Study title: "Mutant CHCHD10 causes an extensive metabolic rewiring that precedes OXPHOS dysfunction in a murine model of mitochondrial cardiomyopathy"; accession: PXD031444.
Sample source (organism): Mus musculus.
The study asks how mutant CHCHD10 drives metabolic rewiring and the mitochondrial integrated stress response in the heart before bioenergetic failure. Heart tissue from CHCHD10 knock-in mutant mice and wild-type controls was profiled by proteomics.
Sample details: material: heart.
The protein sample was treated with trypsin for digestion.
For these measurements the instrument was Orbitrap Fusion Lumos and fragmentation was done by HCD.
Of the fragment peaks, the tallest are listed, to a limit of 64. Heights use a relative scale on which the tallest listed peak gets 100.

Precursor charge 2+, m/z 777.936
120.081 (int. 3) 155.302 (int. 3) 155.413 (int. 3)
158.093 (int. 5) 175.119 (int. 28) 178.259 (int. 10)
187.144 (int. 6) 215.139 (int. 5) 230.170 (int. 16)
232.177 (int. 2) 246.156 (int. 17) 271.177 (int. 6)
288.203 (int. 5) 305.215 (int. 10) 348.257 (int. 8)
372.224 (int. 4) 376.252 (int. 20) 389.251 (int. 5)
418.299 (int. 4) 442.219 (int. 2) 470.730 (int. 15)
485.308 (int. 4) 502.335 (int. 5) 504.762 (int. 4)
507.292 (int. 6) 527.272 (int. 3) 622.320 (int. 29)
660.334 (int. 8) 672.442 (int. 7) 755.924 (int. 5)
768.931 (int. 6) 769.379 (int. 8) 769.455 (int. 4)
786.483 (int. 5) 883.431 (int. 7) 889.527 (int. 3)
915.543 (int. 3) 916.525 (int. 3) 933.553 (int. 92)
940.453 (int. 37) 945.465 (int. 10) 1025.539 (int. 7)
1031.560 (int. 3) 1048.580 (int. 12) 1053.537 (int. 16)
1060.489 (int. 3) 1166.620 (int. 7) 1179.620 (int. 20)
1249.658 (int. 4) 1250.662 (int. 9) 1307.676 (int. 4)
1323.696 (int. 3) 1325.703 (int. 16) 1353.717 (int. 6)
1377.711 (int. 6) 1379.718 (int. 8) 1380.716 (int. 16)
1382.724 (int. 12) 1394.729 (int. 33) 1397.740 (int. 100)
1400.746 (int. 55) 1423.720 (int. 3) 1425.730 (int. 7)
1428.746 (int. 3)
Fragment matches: 175.12 is y1+, 288.20 is y2+, 389.25 is y3+, 502.34 is y4+, 672.44 is y6+, 786.48 is y7+, 933.55 is y8+, 1048.58 is y9+, 1179.62 is y10+, 376.25 is b1+, 507.29 is b2+, 622.32 is b3+, 883.43 is b5+, 940.45 is b6+, 1053.54 is b7+, 1166.62 is b8+, 158.09 is y1-NH3+, 271.18 is y2-NH3+, 372.22 is y3-NH3+, 485.31 is y4-NH3+, 769.46 is y7-NH3+, 915.54 is y8-H2O+, 916.53 is y8-NH3+, 1031.56 is y9-NH3+, 1249.66 is b9-H2O+, 348.26 is a1+, 1025.54 is a7+, 768.93 is precursor-H2O++, 187.14 is int. LT-CO, 215.14 is int. LT, 120.08 is imm. F, 305.22 is intact tag
Interpretation: [TMTpro]-AMDFNGILTIR (99%)
Modifications: a TMTpro tag on the N-terminus
Chemical formula: C63[13C]7H116N16[15N]2O19S
Monoisotopic mass: 1553.8560 Da
Share of listed intensity explained: 49%
Backbone bonds with an ion: 10 of 10
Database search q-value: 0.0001
From protein: Basement membrane-specific heparan sulfate proteoglycan core protein (Hspg2, Q05793)
Protein's organism: Mus musculus
Precursor neutral mass: 1553.857 Da